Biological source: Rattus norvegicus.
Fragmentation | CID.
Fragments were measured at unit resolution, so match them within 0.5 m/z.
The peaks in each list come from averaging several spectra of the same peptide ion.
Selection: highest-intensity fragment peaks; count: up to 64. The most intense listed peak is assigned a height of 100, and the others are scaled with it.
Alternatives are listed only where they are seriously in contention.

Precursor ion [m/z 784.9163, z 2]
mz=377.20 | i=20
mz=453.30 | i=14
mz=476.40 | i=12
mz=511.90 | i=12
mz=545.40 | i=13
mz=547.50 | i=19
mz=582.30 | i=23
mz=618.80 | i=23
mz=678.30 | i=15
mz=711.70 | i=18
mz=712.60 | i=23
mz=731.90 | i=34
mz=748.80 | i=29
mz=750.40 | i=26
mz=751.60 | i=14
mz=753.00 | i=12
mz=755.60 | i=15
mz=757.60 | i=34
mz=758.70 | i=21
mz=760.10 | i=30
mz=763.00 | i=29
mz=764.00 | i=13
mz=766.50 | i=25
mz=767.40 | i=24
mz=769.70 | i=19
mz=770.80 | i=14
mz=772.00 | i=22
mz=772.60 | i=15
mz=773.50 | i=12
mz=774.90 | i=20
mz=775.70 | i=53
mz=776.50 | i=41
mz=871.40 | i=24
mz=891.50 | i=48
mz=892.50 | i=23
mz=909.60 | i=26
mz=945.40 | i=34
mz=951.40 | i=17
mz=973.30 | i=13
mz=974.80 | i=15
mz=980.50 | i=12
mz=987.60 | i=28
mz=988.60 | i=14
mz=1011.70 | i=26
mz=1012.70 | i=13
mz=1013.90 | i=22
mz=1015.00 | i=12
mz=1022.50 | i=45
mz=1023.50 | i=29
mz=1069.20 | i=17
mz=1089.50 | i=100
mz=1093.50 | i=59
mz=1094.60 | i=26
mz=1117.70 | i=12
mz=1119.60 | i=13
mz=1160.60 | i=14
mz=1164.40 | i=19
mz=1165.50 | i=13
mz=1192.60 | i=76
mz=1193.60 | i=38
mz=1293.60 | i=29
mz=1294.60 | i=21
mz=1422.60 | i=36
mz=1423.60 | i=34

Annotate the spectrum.
y3 at 377.20, b8++ at 511.90, b4 at 582.30, y6 at 678.30, a6 at 750.40, prec-H2O++ at 775.70, b7 at 891.50, b7 M+1 at 892.50, y9 at 987.60, y9 M+1 at 988.60, b8 at 1022.50, b8 M+1 at 1023.50, b9 at 1093.50, b9 M+1 at 1094.60, b10 at 1192.60, b10 M+1 at 1193.60, b11 at 1293.60, b11 M+1 at 1294.60, b12 at 1422.60, b12 M+1 at 1423.60

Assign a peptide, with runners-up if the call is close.
Q(-17.03)QWRPVLMAVTEK
Estimated probability: 0.99